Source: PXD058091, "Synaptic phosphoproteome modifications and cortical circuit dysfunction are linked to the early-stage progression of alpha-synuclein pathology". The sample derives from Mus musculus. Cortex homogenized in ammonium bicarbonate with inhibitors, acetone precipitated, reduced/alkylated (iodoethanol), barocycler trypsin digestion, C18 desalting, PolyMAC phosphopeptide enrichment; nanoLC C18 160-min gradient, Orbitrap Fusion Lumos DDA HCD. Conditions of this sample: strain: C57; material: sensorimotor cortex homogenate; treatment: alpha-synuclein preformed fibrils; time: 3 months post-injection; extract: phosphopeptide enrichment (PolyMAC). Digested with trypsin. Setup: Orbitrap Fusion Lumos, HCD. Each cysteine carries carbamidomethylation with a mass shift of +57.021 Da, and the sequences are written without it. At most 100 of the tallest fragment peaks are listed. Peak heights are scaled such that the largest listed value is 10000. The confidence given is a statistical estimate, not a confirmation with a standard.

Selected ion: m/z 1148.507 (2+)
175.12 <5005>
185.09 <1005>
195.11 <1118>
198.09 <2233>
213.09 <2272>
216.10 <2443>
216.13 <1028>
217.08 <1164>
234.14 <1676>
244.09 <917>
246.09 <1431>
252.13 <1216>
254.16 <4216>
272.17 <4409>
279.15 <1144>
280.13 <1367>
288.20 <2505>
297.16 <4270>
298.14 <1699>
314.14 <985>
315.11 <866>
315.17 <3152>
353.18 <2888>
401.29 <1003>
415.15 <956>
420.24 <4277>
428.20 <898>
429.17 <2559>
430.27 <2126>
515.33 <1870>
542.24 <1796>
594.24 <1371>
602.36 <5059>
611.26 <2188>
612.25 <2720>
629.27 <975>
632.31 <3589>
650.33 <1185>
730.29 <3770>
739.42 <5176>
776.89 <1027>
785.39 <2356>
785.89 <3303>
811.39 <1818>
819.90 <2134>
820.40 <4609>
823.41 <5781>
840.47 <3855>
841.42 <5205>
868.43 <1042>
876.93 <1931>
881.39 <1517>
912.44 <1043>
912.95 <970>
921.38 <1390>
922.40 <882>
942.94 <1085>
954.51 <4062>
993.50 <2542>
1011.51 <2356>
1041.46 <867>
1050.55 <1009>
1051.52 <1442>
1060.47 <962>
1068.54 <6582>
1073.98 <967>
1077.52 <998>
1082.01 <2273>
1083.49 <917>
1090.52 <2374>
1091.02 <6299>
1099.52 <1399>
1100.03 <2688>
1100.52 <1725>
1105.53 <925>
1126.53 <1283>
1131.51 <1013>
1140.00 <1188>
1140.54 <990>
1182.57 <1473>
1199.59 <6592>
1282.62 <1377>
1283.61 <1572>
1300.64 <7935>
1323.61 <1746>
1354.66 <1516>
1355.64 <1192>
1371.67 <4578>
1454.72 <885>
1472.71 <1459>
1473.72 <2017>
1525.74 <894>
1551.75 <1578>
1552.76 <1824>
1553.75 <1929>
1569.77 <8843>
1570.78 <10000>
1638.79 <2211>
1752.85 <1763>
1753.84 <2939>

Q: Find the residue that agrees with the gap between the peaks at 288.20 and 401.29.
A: The spacing comes out at 113.09. That corresponds to leucine or isoleucine (L/I), residue mass 113.08.

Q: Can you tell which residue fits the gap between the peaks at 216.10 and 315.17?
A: The spacing comes out at 99.07. That corresponds to valine (V), residue mass 99.07.

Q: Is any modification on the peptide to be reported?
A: Yes. Modification list: phosphorylation on S6.

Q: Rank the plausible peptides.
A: QSVMNS(ph)PTATMNNTHSNILR
Estimated probability: 0.90

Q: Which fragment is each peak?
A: y1 = 175.12, y2 = 288.20, y3 = 401.29, y4 = 515.33, y5 = 602.36, y6 = 739.42, y7 = 840.47, y8 = 954.51, y9 = 1068.54, y10 = 1199.59, y11 = 1300.64, y12 = 1371.67, y13 = 1472.71, y14 = 1569.77, y14 2+ = 785.39, b2 = 216.10, b3 = 315.17, y9-NH3 = 1051.52, y10-NH3 = 1182.57, y11-NH3 = 1283.61, y12-NH3 = 1354.66, y13-H2O = 1454.72, y14-H2O = 1551.75, y14-NH3 = 1552.76, y15-H3PO4 = 1638.79, y15-H3PO4 2+ = 819.90, y16-H3PO4 = 1752.85, y16-H3PO4 2+ = 876.93, b2-H2O = 198.09, b3-H2O = 297.16, b3-NH3 = 298.14, b4-H2O = 428.20, b5-H2O = 542.24, b6-H3PO4 = 629.27, precursor-H3PO4 2+ = 1099.52, precursor-NH3 2+ = 1140.00, int. MN = 246.09, y14 2+ isotope = 785.89, y13 isotope = 1473.72, y14-NH3 isotope = 1553.75, y14 isotope = 1570.78

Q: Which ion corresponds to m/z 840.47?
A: The signal at m/z 840.47 is annotated y7: the last 7 residues (THSNILR), charge 1+.

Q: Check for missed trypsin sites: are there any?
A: Missed cleavages: none.

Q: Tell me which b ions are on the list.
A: b2 and b3.

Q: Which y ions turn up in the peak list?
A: y1, y2, y3, y4, y5, y6, y7, y8, y9, y10, y11, y12, y13 and y14.